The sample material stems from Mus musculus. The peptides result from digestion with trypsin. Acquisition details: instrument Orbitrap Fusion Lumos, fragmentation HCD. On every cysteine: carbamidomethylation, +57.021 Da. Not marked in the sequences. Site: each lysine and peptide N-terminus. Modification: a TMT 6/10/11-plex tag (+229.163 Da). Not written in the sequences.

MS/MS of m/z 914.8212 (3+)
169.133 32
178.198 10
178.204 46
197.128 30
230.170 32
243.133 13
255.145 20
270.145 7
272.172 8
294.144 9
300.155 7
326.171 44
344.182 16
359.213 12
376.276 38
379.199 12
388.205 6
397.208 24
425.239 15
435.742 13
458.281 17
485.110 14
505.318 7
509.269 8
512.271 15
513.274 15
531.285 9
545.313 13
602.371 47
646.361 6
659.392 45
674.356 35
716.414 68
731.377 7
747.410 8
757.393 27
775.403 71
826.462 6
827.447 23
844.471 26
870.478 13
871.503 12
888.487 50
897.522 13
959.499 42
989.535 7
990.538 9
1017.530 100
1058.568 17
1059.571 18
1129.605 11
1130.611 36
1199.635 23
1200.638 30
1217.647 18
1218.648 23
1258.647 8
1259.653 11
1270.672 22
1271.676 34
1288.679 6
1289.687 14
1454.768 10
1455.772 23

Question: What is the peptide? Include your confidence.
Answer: EVSETLEISAPVEAVDQGGPEK
Reliability: near certain, 99%

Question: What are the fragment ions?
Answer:
1017.530,b7+
775.403,b5+
716.414,y5+
888.487,b6+
602.371,y3+
659.392,y4+
326.171,internal-PVE
959.499,y7+
376.276,y1+
1130.611,b8+
674.356,b4+
169.133,internal-PV-CO
230.170,whole tag
197.128,internal-PV
1200.638,b9-H2O+ M+1
757.393,b5-H2O+
844.471,y6+
397.208,internal-APVE
827.447,y6-NH3+
1199.635,b9-H2O+
1218.648,b9+ M+1
1270.672,b10-H2O+
1059.571,y8+ M+1
1217.647,b9+
458.281,b2+
1058.568,y8+
344.182,internal-ETL
870.478,b6-H2O+
243.133,internal-LE
545.313,b3+
359.213,b1+
1129.605,y9+
1259.653,y10+ M+1
1454.768,y12+
1258.647,y10+
747.410,a5+
505.318,y2+
989.535,a7+
300.155,internal-VEA
826.462,y6-H2O+
1288.679,b10+
646.361,a4+